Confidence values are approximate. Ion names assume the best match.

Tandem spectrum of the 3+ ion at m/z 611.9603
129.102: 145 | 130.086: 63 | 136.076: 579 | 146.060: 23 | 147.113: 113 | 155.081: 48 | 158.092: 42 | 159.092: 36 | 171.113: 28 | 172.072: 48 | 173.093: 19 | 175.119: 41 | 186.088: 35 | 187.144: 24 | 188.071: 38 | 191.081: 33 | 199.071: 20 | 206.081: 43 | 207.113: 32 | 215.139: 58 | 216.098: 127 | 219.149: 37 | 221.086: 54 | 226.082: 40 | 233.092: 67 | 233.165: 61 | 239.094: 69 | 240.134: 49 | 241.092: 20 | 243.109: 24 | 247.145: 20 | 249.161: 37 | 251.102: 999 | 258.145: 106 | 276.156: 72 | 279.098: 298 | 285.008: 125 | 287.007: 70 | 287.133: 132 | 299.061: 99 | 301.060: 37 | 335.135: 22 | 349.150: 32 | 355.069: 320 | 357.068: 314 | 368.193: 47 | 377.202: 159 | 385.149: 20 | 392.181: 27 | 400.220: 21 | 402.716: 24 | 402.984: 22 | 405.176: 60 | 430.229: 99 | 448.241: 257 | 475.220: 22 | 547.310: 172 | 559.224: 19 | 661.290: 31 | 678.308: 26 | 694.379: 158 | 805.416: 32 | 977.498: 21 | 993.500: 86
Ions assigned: 147.11 y1; 276.16 y2; 377.20 y3; 448.24 y4; 547.31 y5; 694.38 y6; 993.50 y9; 279.10 b2; 392.18 b3; 678.31 b6; 129.10 y1-H2O; 130.09 y1-NH3; 258.15 y2-H2O; 430.23 y4-H2O; 805.42 y7-NH3; 402.72 y7-H2O^2; 475.22 b4-H2O; 251.10 a2; 155.08 int(AT-H2O); 158.09 int(NA-CO); 171.11 int(VA); 172.07 int(GN); 173.09 int(AT); 186.09 int(NA); 187.14 int(IT-CO); 215.14 int(IT); 216.10 int(TN); 219.15 int(FV-CO); 243.11 int(NQ); 247.15 int(FV); 287.13 int(TNA); 335.14 int(YGN); 349.15 int(NAY); 400.22 int(ITNA); 136.08 imm Y
Best hit: DYITNAYGNQFVATEK
Confidence: confident, 99%
Other candidates: none
Mods: none
Monoisotopic mass: 1832.8581 Da
Explained intensity: 69%
Backbone bonds with an ion: 10 of 15
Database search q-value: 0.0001
Source protein: DNA topoisomerase 1 (topA, A0A0B6A6X2)
Order taken from the database: D1-Y2, T4-A6, G8-Q10

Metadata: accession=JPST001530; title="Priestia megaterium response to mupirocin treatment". Sample organism: Priestia megaterium NBRC 15308 = ATCC 14581. Conditions of this sample: strain: NBRC 15308 (ATCC 14581). Cleavage enzyme: trypsin. Mass spectrometer: Q Exactive.